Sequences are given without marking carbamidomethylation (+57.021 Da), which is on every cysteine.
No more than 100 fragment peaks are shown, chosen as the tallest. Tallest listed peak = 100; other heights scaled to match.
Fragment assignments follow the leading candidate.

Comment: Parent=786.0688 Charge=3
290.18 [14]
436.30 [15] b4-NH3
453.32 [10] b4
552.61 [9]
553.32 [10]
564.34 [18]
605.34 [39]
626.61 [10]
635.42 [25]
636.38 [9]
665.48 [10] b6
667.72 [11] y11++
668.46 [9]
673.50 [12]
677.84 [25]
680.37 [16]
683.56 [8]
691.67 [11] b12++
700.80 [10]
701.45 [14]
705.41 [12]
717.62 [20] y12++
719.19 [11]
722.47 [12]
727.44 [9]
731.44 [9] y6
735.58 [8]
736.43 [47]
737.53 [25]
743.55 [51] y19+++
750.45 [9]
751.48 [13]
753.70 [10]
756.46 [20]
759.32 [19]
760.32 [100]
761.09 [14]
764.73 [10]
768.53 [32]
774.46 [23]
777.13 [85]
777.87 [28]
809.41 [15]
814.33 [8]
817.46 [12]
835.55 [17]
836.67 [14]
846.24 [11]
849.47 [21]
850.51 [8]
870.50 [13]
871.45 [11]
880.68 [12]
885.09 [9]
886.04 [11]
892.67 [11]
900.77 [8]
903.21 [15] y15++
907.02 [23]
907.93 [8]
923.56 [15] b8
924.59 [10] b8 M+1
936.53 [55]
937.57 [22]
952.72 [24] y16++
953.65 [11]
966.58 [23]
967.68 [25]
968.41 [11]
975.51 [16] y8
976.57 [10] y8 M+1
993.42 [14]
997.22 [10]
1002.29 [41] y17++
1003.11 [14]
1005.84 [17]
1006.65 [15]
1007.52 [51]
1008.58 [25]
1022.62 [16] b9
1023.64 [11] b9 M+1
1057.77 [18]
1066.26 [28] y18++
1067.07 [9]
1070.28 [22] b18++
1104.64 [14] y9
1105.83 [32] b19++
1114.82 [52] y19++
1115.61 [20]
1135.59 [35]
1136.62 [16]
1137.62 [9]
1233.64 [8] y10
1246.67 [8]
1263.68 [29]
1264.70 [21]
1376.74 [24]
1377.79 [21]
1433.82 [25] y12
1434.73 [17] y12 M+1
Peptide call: KPQVVIEEVTEEDEQKEQAK [very high]
Chemical formula: C100H166N26O39
Theoretical neutral mass: 2355.1805 Da
Share of listed intensity explained: 26%
Bond coverage: 14 of 19
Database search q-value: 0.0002
Protein: FK506-binding protein (CHLRE_14g616100v5, A0A2K3CXM5)
Species: Chlamydomonas reinhardtii
Measured neutral mass: 2355.185 Da

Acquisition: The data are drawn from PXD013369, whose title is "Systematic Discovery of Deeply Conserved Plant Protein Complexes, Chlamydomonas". Sampled organism(s): Chlamydomonas reinhardtii. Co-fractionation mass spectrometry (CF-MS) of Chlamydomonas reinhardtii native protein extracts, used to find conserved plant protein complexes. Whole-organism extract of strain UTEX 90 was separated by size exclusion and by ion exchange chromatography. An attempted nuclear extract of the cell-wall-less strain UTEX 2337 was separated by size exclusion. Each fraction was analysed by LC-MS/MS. Sample conditions: run type: fraction series; strain: UTEX 2337 (cell wall-less); material: whole cells; extract: nuclear extract (CelLytic PN kit); method: size exclusion fractionation (BioSep-SEC-s4000), Orbitrap Fusion; fraction: 27. The protease used was trypsin. Expect fragment mass errors of up to 0.5 m/z.